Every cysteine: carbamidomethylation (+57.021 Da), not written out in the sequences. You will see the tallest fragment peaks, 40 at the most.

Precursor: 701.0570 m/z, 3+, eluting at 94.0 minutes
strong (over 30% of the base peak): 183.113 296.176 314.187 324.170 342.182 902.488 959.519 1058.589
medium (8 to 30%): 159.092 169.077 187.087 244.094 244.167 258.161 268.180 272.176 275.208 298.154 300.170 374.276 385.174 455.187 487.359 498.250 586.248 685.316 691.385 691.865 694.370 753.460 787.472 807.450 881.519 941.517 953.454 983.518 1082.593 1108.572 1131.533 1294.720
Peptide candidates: {"HFNVPVIADGGIQSVGHIIK": 0.90}
Chemical formula: C96H153N27O26 | Theoretical neutral mass: 2100.1480 Da | Matched intensity: 12% | Bonds covered: 6 of 19 | Protein: Inosine-5'-monophosphate dehydrogenase (A0A8R1WKZ1) | Location: 350-369 | Observed mass: 2100.149 Da | Residues whose order the peaks leave open: H1-V4, A8-I12, S14-K20
Matched peaks:
mz,ion
753.46,y_7
881.52,y_8 +Q
1294.72,y_13
498.25,b_4
298.15,b_5^2+ +P
694.37,b_6 +V
807.45,b_7 +I

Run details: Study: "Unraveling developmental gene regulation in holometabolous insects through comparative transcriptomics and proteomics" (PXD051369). Taxonomy: Bombyx mori. Digestion enzyme: trypsin. Run on Orbitrap Exploris 480, fragmented with HCD.